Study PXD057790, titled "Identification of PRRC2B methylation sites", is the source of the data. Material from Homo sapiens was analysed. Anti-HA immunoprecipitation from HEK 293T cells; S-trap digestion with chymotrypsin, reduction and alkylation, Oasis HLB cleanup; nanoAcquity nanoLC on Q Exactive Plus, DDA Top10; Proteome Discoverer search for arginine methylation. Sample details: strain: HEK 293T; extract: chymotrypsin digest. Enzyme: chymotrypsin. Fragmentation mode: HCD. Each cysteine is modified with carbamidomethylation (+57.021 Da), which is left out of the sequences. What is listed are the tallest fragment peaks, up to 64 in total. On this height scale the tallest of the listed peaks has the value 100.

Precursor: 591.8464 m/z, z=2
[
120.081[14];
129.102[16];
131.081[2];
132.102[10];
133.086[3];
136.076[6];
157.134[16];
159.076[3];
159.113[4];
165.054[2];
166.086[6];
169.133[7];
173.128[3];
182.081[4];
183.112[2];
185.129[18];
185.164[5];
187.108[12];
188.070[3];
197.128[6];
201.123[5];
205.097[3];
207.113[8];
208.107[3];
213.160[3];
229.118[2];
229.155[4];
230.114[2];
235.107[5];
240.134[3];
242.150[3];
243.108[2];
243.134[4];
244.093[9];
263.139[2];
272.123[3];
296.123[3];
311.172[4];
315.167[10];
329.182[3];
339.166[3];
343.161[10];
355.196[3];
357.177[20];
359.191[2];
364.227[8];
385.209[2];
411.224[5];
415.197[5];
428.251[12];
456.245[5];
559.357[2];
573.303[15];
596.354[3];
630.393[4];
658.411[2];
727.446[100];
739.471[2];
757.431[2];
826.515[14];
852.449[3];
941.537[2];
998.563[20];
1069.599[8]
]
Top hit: LAGDVPAARSIL (prob. 99%)
Calculated monoisotopic mass: 1181.6768 Da
Precursor mass error: +1.2 ppm
Source protein: Pre-mRNA-processing factor 6 (PRPF6, O94906)
Residues: 620-631
Taxon: Homo sapiens
Peak annotations: 727.446 -> y7+; 357.177 -> b4+; 998.563 -> y10+; 185.129 -> b2+; 157.134 -> a2+; 826.515 -> y8+; 428.251 -> a5+; 132.102 -> y1+; 343.161 -> internal AGDV; 244.093 -> internal AGD; 364.227 -> y7++; 1069.599 -> y11+; 169.133 -> internal VP-CO; 197.128 -> internal VP; 201.123 -> internal SI; 456.245 -> b5+; 630.393 -> y6+; 242.150 -> b3+; 272.123 -> internal GDV; 329.182 -> a4+; 173.128 -> internal SI-CO; 240.134 -> internal PAA; 339.166 -> b4-H2O+; 596.354 -> internal PAARSI; 559.357 -> y5+; 183.112 -> internal SI-H2O; 941.537 -> y9+